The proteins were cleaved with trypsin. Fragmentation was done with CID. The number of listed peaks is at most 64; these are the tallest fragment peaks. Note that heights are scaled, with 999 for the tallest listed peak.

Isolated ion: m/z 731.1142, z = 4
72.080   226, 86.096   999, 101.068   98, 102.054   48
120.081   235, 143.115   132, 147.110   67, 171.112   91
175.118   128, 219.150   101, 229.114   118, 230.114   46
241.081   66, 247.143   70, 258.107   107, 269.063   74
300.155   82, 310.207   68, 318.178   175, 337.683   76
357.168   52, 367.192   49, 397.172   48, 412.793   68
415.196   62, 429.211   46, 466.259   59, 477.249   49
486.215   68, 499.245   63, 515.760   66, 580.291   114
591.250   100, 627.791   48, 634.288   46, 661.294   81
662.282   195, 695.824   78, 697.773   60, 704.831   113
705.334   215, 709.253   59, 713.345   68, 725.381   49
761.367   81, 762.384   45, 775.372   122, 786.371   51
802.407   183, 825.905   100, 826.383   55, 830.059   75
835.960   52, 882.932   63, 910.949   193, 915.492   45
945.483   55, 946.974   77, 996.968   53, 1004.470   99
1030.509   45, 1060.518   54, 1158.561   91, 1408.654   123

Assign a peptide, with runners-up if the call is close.
VFAVQEGAIDAGLEIPHNDAVLADWDR [confident, 99%]

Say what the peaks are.
175.118 y1, 591.250 y4, 662.282 y5, 775.372 y6, 945.483 y8, 1060.518 y9, 1408.654 y12, 704.831 y12++, 761.367 y13++, 825.905 y14++, 910.949 y16++, 247.143 b2, 318.178 b3, 802.407 b8, 915.492 b9, 1030.509 b10, 1158.561 b12, 429.211 y7-NH3++, 695.824 y12-H2O++, 219.150 a2, 171.112 AV internal, 230.114 QE-CO internal, 258.107 QE internal, 300.155 AID internal, 634.288 PHNDAV internal, 72.080 immonium V, 86.096 immonium L/I, 102.054 immonium E, 120.081 immonium F

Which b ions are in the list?
b2, b3, b8, b9, b10 and b12.

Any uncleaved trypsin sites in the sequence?
No missed cleavages.

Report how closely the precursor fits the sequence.
m/z calculated: 731.1162. Resulting error: -2.7 ppm.

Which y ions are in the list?
y1, y4, y5, y6, y8, y9, y12, y13, y14 and y16.